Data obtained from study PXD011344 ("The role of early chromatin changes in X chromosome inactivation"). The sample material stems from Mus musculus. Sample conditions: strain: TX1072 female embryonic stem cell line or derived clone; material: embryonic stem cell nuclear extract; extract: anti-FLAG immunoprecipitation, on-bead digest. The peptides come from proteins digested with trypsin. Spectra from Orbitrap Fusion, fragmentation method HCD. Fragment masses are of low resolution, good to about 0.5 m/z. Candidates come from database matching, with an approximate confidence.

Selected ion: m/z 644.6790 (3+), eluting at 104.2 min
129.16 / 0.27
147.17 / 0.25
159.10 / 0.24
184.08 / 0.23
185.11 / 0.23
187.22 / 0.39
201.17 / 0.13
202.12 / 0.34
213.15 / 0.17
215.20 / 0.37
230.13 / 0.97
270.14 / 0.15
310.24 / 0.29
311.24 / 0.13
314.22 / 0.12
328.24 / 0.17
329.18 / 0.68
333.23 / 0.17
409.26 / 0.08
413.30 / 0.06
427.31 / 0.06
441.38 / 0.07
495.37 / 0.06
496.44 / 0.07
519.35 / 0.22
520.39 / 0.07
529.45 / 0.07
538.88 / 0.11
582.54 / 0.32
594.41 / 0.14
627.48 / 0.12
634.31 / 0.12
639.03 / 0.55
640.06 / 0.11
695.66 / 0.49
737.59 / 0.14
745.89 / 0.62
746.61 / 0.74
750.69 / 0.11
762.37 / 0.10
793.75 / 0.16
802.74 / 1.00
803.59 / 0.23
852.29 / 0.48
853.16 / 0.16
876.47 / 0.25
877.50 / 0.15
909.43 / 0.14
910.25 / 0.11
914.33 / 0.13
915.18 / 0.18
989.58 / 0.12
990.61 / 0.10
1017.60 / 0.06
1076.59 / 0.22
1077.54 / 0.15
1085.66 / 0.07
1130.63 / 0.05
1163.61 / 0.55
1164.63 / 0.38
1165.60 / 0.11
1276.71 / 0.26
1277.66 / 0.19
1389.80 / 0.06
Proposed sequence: NDVLTLLSSINKDWWK (confidence 99%)
Modified residues: none
Elemental formula: C89H138N22O26
Bond coverage: 15 of 15
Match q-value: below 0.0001
Organism: Mus musculus
Stretches of unproven order: none
Ion assignments: 802.74 y13^2, 230.13 b2, 329.18 b3, 745.89 y12^2, 1163.61 y9, 695.66 y11^2, 852.29 y14^2, 1164.63 y9 M+1, 202.12 a2, 582.54 y9^2, 129.16 y1-18, 1276.71 y10, 147.17 y1, 876.47 y6, 159.10 imm W, 519.35 y3, 1076.59 y8, 1277.66 y10 M+1, 333.23 y2, 877.50 y6 M+1, 1077.54 y8 M+1, 909.43 y15^2, 634.31 y4, 989.58 y7, 538.88 y8^2, 762.37 y5, 520.39 y3 M+1, 495.37 y7^2, 1389.80 y11